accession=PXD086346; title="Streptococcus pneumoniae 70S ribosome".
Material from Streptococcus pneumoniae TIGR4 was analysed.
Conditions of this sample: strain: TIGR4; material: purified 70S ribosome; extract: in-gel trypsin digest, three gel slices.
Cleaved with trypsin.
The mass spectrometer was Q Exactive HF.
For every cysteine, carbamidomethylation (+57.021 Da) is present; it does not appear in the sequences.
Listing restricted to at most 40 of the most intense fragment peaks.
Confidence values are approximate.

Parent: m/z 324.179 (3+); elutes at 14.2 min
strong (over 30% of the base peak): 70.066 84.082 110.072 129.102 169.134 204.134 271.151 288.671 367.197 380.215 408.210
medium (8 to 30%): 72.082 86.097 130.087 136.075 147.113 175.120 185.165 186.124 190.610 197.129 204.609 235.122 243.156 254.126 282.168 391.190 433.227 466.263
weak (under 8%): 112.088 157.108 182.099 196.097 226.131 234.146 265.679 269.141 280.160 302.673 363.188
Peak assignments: {"y1": 147.113, "y2": 204.134, "y3": 367.197, "y4": 466.263, "y5(2+)": 282.168, "b2": 271.151, "b3": 408.210, "b3(2+)": 204.609, "b5(2+)": 302.673, "y1-H2O": 129.102, "y1-NH3": 130.087, "y2-H2O": 186.124, "b2-NH3": 254.126, "b3-NH3": 391.190, "b3-NH3(2+)": 196.097, "a2": 243.156, "a3": 380.215, "int PV-CO": 169.134, "int PV": 197.129, "P immonium": 70.066, "V immonium": 72.082, "K-NH3 immonium": 84.082, "H immonium": 110.072, "R-NH3 immonium": 112.088, "Y immonium": 136.075}
Candidate sequences:
1) RNHPVYGK	99%
Share of listed intensity explained: 84%; Backbone bonds with an ion: 6 of 7; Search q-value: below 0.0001; Measured neutral mass: 969.515 Da; Order taken from the database: R1-N2